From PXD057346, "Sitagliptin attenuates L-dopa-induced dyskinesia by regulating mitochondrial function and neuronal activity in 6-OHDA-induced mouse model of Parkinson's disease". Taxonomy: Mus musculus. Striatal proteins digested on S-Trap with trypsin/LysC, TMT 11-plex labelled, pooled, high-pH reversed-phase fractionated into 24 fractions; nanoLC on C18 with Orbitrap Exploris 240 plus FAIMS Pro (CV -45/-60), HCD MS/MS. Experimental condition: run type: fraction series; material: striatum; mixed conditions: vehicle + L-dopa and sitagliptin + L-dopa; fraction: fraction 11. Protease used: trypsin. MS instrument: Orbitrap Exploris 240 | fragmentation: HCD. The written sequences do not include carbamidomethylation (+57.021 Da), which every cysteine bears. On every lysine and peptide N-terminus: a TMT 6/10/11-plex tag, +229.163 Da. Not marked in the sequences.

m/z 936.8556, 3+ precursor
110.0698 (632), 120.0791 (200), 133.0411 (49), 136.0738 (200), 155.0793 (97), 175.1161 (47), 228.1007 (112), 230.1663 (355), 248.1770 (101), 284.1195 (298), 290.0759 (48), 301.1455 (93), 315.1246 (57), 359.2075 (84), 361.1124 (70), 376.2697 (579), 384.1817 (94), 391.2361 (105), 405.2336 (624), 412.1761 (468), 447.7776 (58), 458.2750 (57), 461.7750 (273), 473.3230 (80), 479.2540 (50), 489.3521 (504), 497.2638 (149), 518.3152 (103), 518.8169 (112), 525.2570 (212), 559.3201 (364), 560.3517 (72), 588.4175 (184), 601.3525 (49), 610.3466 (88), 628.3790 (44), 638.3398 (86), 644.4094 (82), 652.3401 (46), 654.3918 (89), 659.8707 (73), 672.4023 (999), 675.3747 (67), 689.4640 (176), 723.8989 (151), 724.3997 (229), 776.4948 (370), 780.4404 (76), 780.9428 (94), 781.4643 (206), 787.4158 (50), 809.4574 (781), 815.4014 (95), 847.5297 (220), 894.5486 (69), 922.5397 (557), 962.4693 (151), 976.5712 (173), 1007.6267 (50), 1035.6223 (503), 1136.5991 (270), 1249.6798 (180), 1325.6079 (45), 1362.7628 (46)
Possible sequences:
#1 EVTLHLLPGEQLLCEASTVLK | 99%
Chemical formula: C120[13C]8H216N28[15N]2O37S
Error: -15.0 ppm
Explained intensity: 84%
Protein's organism: Mus musculus
Neutral mass: 2807.545 Da
Residues the ladder does not order: P8-E10
Assigned peaks: {"y1": 376.27, "y2": 489.35, "y3": 588.42, "y4": 689.46, "y5": 776.49, "y6": 847.53, "y7": 976.57, "y8": 1136.60, "y9": 1249.68, "y10": 1362.76, "b1": 359.21, "b2": 458.28, "b3": 559.32, "b4": 672.40, "b5": 809.46, "b5 2+": 405.23, "b6": 922.54, "b6 2+": 461.78, "b7": 1035.62, "b7 2+": 518.32, "b10 2+": 659.87, "b11 2+": 723.90, "b12 2+": 780.44, "b4-H2O": 654.39, "a4": 644.41, "a5": 781.46, "a6": 894.55, "a7": 1007.63, "int. PG": 155.08, "int. PGE": 284.12, "int. CE": 290.08, "int. GEQ": 315.12, "int. CEA": 361.11, "int. PGEQ": 412.18, "int. PGEQL": 525.26, "int. PGEQLL": 638.34, "imm H": 110.07, "imm C(cam)": 133.04, "whole tag": 230.17, "b7 2+ 13C": 518.82, "b11 2+ 13C": 724.40, "b12 2+ 13C": 780.94}